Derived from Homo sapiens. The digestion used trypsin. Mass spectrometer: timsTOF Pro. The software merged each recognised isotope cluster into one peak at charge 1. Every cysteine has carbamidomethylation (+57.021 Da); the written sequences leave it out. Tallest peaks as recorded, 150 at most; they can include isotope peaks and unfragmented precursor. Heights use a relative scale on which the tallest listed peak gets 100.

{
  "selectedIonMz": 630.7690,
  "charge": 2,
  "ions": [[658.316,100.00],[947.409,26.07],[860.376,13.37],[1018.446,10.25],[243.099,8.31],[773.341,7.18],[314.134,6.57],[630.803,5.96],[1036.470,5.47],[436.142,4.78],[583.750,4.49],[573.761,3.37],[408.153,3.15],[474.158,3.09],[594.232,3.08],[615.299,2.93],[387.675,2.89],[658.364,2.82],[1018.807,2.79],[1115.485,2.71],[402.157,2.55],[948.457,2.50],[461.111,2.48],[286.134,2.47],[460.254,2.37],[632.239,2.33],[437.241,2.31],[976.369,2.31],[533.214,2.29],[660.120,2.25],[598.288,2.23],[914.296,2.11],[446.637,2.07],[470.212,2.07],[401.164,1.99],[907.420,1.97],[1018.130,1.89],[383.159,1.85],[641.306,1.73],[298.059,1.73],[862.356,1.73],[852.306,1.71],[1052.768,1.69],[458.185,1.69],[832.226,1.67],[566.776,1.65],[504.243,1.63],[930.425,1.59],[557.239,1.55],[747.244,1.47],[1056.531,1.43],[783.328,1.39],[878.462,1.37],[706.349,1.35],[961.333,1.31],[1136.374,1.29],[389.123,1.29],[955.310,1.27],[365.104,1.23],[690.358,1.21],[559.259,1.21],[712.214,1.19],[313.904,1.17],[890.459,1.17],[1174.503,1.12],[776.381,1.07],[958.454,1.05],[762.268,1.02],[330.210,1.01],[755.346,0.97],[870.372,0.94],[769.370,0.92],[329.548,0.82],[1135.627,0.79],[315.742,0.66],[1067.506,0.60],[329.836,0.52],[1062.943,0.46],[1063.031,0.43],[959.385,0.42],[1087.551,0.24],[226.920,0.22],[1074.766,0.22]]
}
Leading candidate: (ac)-AEASSDPGAEER
Match probability: 99%
Formula: C49H77N15O24
Theoretical neutral mass: 1259.5266 Da
Precursor mass error: -2.5 ppm
Intensity explained: 57%
Bonds covered: 6 of 11
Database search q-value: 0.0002
Protein match: Lymphocyte-specific protein 1 (LSP1, P33241)
Location: 2-13
Order not shown by the fragments: A1-E2, P7-G8, A9-R12
Explained peaks: 658.32 y6 | 947.41 y9 | 860.38 y8 | 1018.45 y10 | 243.10 b2 | 773.34 y7 | 314.13 b3 | 401.16 b4 | 383.16 b4-H2O | 504.24 y4